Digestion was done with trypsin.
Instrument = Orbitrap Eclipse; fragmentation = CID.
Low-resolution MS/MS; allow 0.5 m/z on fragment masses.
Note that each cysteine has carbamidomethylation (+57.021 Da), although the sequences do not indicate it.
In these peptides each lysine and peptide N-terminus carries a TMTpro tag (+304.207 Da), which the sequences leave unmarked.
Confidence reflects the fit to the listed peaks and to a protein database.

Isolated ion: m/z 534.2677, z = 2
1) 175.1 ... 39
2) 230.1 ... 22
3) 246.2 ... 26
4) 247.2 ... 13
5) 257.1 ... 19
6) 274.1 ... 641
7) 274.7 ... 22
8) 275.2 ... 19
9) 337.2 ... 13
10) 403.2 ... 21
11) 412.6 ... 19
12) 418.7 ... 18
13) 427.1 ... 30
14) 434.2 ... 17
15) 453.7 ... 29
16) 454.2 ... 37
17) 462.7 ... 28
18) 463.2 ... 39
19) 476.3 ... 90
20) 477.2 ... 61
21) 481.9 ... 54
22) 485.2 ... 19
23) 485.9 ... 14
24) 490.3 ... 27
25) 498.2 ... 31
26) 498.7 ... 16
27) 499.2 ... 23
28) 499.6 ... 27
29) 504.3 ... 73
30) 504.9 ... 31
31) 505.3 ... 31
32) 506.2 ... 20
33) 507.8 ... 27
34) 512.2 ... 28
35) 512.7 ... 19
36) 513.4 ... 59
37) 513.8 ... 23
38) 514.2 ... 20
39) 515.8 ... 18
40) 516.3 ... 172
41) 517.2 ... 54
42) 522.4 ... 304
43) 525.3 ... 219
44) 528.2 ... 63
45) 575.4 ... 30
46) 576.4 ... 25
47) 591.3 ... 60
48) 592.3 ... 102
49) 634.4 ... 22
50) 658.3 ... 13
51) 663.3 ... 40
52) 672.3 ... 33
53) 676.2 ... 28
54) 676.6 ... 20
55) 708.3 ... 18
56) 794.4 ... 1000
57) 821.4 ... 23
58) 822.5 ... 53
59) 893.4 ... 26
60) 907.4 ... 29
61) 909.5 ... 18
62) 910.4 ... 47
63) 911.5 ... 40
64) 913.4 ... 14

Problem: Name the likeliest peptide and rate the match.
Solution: GDDSDVR, probability 0.95

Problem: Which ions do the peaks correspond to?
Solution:
m/z 794.4: b5
m/z 274.1: y2
m/z 525.3: p-H2O++
m/z 592.3: b3
m/z 476.3: y4
m/z 477.2: b2
m/z 591.3: y5
m/z 175.1: y1
m/z 893.4: b6

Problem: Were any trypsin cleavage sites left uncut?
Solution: The peptide contains none.

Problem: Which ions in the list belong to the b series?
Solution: b2, b3, b5 and b6.